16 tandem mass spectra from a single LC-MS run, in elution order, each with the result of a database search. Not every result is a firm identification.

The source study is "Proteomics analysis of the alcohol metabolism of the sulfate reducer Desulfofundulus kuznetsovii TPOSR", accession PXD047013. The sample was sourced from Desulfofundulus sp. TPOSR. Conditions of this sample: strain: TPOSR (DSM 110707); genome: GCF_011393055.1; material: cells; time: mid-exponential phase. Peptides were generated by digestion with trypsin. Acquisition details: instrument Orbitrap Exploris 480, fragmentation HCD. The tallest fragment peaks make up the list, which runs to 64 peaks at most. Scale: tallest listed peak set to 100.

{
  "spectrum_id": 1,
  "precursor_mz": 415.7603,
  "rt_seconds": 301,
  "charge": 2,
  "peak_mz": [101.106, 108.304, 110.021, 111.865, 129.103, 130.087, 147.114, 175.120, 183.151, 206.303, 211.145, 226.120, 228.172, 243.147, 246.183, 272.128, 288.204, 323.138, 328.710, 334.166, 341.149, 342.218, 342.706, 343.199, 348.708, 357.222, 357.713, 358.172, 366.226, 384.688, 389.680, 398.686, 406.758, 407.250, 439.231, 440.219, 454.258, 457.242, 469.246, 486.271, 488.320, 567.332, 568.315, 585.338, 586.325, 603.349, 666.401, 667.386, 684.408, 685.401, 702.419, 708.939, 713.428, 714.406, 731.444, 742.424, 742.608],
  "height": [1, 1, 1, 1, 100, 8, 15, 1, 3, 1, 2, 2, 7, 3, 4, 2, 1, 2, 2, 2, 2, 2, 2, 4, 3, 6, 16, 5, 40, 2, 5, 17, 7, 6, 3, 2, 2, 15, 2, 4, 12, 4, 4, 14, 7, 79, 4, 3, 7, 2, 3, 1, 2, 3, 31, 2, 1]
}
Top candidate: VKDNKVK
How sure: high
Matched peaks: immonium K at 101.106, y1-18 at 129.103, y1-17 at 130.087, y1 at 147.114, b2-17 at 211.145, b2 at 228.172, internal NK at 243.147, y2 at 246.183, internal NKV at 342.218, b6^2+ at 342.706, b3 at 343.199, y6-18^2+ at 357.222, y6-17^2+ at 357.713, internal KDN at 358.172, y6^2+ at 366.226, parent-18^2+ at 406.758, parent-17^2+ at 407.250, b4-18 at 439.231, b4-17 at 440.219, b4 at 457.242, internal KDNK at 486.271, y4 at 488.320, b5-18 at 567.332, b5-17 at 568.315, b5 at 585.338, y5-17 at 586.325, y5 at 603.349, b6-18 at 666.401, b6-17 at 667.386, b6 at 684.408, y6-18 at 713.428, y6 at 731.444

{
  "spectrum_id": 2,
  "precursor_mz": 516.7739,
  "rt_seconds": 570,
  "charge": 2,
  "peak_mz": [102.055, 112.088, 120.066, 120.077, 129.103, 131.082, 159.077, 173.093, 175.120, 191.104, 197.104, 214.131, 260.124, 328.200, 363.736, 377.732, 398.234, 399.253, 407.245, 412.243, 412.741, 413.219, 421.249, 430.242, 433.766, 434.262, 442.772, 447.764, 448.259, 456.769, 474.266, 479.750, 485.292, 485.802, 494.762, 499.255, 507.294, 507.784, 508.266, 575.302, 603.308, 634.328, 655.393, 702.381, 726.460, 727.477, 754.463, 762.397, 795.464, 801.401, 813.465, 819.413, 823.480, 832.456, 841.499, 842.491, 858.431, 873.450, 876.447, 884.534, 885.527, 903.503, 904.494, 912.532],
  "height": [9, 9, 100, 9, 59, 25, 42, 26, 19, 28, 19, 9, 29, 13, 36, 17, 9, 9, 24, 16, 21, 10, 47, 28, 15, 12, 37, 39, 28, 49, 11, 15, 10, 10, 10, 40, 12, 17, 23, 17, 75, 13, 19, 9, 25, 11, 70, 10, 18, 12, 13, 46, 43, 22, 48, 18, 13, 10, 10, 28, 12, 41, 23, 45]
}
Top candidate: GRGGAGFPTGR
How sure: high
Matched peaks: immonium R-17 at 112.088, y1 at 175.120, b5-18^2+ at 191.104, b2-17 at 197.104, b2 at 214.131, y4-17 at 413.219, y4 at 430.242, y10-17^2+ at 479.750, parent-17^2+ at 508.266, b7 at 603.308, y6 at 634.328, y8 at 762.397, b9 at 801.401, y9 at 819.413, b10 at 858.431

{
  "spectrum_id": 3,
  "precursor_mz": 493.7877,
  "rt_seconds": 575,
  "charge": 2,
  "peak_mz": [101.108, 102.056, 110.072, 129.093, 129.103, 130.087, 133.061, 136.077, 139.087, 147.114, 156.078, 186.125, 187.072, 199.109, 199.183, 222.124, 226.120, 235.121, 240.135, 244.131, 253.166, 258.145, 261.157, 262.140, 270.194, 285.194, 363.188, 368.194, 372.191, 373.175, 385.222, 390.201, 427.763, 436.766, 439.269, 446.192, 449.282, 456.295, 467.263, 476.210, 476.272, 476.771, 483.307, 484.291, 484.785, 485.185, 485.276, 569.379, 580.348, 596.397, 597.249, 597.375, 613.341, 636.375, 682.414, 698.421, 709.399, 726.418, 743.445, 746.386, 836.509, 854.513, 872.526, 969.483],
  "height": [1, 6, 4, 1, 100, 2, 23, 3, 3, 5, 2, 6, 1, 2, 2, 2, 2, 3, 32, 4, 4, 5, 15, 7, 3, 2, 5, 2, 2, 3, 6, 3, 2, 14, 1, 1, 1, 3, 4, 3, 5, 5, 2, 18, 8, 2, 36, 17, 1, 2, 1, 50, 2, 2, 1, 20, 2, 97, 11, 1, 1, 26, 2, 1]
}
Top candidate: KELNQLNK
How sure: low
Matched peaks: a1 at 101.108, immonium E at 102.056, y1-18 at 129.103, y1-17 at 130.087, y1 at 147.114, b2-18 at 240.135, y2-17 at 244.131, b2 at 258.145, y2 at 261.157, b4-18 at 467.263, y4-18 at 484.291, parent-18^2+ at 484.785, b4 at 485.276, b5 at 613.341, a6 at 698.421, b6-17 at 709.399, b6 at 726.418

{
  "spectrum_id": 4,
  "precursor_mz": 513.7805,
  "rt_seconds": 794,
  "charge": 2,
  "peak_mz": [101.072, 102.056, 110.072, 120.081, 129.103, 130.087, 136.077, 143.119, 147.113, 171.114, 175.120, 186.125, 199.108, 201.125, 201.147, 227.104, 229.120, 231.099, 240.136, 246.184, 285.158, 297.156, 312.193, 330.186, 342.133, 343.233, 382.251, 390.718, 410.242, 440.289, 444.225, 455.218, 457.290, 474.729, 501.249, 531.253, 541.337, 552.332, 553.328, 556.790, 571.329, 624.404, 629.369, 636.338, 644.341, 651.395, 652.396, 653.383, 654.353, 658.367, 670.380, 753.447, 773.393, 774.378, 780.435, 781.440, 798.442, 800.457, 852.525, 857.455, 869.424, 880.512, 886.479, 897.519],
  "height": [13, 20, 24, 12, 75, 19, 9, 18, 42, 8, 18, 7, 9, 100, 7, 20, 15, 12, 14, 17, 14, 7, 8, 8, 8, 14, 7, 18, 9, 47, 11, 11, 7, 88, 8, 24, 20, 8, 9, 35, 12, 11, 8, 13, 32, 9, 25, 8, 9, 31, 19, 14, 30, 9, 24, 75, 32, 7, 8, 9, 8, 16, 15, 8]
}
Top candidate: DIQETPPVK
How sure: very high
Matched peaks: immonium Q at 101.072, immonium E at 102.056, y1-18 at 129.103, y1-17 at 130.087, y1 at 147.113, a2 at 201.125, b2 at 229.120, y2 at 246.184, y3 at 343.233, y7-18^2+ at 390.718, y4 at 440.289, y5 at 541.337, y6 at 670.380, y7-18 at 780.435, y7 at 798.442

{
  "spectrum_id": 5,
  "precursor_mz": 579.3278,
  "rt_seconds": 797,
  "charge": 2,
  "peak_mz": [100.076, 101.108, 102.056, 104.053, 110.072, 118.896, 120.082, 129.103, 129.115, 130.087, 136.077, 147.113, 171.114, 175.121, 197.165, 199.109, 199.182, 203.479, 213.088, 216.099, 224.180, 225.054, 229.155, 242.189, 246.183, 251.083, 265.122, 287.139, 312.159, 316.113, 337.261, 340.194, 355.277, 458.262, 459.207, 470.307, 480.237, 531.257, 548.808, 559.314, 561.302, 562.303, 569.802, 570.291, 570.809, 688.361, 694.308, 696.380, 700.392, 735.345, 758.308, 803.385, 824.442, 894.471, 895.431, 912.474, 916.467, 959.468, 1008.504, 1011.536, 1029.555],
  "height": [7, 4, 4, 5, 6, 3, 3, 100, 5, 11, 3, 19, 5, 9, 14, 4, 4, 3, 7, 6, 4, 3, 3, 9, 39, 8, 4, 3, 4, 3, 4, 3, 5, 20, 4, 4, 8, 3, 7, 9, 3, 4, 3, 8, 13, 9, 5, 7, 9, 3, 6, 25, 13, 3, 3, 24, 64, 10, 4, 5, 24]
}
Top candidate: no reliable match

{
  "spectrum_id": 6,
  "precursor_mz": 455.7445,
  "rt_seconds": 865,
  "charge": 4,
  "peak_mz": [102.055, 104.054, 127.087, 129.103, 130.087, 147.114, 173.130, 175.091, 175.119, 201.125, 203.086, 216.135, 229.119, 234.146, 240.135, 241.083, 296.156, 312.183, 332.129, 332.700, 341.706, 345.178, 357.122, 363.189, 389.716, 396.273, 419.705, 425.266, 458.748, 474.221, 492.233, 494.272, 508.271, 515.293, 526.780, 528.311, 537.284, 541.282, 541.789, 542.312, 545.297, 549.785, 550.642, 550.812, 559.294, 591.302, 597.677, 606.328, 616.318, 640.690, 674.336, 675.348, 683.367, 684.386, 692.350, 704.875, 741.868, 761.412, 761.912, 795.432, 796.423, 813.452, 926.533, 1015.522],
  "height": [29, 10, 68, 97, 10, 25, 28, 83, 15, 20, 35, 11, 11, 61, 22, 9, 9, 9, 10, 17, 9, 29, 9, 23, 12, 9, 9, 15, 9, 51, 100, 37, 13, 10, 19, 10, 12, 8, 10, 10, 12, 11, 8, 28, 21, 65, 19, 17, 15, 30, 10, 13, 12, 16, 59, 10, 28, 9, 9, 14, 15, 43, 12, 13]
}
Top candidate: none found

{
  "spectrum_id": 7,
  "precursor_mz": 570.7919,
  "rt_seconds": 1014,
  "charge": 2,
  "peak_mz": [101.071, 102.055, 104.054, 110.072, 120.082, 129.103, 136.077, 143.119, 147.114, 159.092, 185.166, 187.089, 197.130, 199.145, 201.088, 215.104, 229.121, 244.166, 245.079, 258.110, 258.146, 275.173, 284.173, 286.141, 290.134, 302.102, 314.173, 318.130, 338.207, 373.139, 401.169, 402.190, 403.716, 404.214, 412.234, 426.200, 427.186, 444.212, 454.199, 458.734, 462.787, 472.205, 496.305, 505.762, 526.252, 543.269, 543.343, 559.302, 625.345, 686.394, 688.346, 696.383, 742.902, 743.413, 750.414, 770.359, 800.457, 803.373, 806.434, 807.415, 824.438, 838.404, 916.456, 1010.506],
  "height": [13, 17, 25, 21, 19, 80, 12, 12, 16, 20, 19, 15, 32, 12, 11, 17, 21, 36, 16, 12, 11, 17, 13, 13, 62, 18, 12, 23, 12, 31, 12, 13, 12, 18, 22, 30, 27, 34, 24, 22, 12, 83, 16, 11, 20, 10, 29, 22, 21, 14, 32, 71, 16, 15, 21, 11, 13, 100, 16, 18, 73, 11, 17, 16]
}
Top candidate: (-17.03)-QIIDEFHQK
How sure: high
Matched peaks: immonium Q at 101.071, immonium E at 102.055, immonium H at 110.072, immonium F at 120.082, y1-18 at 129.103, y1 at 147.114, a2 at 197.130, y2-17 at 258.146, y2 at 275.173, b3 at 338.207, y6^2+ at 402.190, y3 at 412.234, y7^2+ at 458.734, y4 at 559.302, y5 at 688.346, y6 at 803.373, y7 at 916.456
Another precursor seems to contribute: MWQAEAHIR (2+, m/z 571.29): b2 at 318.130, y4 at 496.305, y5 at 625.345, y6 at 696.383, y7 at 824.438

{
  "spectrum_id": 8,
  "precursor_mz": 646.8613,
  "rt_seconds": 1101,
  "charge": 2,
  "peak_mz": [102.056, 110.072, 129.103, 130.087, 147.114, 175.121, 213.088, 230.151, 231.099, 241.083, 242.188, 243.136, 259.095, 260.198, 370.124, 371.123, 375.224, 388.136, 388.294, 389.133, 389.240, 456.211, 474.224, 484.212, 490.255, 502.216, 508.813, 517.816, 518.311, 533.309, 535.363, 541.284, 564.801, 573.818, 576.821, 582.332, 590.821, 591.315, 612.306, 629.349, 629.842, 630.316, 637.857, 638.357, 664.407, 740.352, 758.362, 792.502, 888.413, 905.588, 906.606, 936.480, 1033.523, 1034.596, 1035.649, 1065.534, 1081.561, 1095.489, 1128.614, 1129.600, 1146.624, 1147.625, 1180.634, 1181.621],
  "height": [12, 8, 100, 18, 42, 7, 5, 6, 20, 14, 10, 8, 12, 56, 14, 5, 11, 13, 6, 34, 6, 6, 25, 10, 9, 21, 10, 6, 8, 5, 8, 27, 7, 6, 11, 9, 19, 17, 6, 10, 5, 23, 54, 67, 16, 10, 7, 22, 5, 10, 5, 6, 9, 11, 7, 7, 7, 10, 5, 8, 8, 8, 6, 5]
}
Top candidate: unknown

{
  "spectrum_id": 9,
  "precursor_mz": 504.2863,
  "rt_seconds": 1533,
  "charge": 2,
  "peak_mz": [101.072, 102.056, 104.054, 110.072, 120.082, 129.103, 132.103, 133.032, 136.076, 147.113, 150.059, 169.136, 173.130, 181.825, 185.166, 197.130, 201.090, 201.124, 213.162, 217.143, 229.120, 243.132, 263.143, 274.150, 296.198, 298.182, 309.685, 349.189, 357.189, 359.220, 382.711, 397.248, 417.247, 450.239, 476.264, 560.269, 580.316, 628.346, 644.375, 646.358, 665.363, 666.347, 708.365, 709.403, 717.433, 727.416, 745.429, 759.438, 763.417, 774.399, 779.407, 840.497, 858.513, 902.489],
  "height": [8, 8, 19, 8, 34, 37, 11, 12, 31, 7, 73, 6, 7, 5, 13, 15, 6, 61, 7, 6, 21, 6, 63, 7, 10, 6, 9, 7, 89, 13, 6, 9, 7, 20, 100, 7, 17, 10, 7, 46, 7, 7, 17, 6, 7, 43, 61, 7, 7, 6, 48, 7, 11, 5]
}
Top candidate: no peptide assigned

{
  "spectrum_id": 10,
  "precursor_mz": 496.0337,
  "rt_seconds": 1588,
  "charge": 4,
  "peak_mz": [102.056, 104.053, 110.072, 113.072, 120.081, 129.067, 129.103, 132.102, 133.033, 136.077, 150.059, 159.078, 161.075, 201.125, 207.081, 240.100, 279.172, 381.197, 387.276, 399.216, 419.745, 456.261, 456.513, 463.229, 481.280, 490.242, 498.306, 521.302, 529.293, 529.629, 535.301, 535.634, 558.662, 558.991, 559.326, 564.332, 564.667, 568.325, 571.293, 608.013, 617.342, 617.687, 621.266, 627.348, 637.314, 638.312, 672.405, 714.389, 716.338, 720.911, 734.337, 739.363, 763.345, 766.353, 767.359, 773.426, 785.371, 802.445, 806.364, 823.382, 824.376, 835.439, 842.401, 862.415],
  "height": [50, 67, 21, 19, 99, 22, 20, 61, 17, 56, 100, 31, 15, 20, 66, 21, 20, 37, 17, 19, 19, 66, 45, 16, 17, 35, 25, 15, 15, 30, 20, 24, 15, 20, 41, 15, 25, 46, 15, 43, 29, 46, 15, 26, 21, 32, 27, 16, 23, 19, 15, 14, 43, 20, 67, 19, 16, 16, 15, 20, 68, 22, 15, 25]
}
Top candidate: unassigned

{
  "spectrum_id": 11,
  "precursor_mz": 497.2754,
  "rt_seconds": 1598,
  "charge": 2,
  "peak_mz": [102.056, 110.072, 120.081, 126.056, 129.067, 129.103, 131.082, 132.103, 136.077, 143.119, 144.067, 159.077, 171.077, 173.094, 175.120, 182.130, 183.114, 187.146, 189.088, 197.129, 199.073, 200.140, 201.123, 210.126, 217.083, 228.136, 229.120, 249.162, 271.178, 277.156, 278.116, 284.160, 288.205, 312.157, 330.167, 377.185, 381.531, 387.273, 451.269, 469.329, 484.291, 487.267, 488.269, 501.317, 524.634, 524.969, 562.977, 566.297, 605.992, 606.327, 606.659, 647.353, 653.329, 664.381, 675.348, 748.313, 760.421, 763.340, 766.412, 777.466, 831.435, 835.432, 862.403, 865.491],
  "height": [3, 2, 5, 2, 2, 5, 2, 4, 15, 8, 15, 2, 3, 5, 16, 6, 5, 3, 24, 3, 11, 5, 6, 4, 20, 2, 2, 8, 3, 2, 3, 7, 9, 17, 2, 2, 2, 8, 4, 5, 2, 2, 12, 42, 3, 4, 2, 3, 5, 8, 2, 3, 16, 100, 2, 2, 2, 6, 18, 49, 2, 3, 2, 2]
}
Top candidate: QVLSDYLR
How sure: very high
Matched peaks: immonium Y at 136.077, y1 at 175.120, a2 at 200.140, b2-18 at 210.126, b2 at 228.136, y2-17 at 271.178, y2 at 288.205, y3 at 451.269, parent-18^2+ at 488.269, y4 at 566.297, y5 at 653.329, y6 at 766.412, y7 at 865.491

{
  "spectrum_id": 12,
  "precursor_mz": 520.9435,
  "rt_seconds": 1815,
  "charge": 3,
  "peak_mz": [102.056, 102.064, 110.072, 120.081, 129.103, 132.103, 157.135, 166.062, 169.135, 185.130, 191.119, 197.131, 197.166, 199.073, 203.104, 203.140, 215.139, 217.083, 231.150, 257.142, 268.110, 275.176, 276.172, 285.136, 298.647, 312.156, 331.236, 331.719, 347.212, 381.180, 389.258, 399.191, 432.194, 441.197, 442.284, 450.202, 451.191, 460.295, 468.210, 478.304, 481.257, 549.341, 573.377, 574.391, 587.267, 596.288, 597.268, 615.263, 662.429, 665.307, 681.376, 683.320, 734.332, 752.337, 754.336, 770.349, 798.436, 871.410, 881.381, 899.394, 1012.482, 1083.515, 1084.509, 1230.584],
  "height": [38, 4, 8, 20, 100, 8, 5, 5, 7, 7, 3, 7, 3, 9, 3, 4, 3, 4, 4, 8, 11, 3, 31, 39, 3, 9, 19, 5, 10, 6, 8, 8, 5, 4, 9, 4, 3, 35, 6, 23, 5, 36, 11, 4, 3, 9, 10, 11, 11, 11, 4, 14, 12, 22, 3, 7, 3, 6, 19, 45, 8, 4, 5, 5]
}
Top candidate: none found

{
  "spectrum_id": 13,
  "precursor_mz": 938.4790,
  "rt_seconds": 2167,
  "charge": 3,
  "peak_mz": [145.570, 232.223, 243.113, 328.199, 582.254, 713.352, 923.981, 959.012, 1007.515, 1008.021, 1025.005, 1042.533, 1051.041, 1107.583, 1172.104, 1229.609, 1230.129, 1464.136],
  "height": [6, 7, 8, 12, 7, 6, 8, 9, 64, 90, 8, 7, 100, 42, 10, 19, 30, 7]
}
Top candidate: not identified

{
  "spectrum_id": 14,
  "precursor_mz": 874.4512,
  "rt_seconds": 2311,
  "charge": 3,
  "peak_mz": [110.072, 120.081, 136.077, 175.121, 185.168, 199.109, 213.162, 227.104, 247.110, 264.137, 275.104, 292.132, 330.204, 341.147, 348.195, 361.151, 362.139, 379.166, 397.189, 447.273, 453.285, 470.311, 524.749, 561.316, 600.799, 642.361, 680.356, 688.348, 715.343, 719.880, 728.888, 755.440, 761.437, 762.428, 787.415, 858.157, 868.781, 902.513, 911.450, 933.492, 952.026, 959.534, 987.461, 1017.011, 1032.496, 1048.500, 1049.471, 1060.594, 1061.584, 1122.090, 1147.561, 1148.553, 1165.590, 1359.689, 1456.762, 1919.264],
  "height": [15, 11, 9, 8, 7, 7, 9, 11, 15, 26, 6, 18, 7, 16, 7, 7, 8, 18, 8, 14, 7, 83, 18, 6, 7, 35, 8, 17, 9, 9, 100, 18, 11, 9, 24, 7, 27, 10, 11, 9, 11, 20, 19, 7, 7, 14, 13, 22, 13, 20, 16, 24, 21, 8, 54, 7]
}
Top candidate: unidentified

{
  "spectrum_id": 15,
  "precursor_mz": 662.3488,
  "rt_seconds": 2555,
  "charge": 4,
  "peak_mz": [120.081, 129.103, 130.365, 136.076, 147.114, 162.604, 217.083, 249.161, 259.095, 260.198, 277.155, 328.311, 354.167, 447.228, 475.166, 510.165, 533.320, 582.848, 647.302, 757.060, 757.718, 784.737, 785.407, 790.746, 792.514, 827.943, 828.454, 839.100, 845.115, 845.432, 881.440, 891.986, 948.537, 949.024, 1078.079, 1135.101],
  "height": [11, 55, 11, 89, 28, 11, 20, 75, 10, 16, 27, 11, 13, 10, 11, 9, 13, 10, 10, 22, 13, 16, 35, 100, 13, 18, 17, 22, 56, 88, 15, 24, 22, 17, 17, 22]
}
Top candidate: unassigned

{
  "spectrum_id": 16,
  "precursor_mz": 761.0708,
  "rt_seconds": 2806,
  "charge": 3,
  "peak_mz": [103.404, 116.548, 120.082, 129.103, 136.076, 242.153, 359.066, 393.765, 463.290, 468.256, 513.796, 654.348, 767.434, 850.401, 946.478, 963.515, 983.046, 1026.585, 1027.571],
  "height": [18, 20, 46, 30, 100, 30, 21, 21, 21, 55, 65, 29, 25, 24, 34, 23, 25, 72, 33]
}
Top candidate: unassigned